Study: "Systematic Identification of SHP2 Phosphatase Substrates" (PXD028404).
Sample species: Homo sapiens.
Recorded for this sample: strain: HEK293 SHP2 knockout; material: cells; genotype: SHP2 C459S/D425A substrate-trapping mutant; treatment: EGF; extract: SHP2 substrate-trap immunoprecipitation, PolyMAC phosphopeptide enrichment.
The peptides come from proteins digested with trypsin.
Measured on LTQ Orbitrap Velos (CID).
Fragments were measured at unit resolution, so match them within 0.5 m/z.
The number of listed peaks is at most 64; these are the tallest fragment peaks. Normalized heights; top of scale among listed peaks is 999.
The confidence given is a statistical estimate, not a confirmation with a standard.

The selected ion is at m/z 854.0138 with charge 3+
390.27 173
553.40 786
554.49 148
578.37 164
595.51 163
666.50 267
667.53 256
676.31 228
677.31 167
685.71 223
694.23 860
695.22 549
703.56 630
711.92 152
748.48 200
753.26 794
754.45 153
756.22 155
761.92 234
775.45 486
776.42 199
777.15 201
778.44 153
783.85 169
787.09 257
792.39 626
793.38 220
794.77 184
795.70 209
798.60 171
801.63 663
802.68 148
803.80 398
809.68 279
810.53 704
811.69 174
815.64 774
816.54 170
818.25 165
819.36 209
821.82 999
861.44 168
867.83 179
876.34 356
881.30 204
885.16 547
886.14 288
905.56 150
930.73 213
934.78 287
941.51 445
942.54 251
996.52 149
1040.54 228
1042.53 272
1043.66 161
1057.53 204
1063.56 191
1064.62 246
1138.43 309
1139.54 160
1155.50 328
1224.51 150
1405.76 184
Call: QGS(+79.97)PDQVS(+79.97)PVSEM(+15.99)TSTSLYQDK
Est. probability: 99%
Close rivals: nothing close
Modifications: phosphorylation on S3, phosphorylation on S8 and oxidation on M13; Theoretical neutral mass: 2559.0125 Da; Error: +2.8 ppm; Explained intensity: 51%; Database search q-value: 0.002; Protein's organism: Homo sapiens; Observed mass: 2559.020 Da
Peak annotations: {"390.27": "y3", "553.40": "y4", "554.49": "y4+i", "595.51": "y10(2+)", "666.50": "y5", "676.31": "b6-17", "703.56": "y12(2+)", "753.26": "y13(2+) or y6", "792.39": "b7", "793.38": "b7+i", "801.63": "y14(2+)", "810.53": "b14(2+)", "821.82": "prec-98(3+)", "861.44": "b8-98", "885.16": "y15(2+)", "934.78": "y16(2+)", "941.51": "y8", "942.54": "y8+i", "1042.53": "y9", "1043.66": "y9+i", "1057.53": "b10-98", "1138.43": "b10-17", "1139.54": "b10-17+i", "1155.50": "b10", "1224.51": "b11-18", "1405.76": "y12"}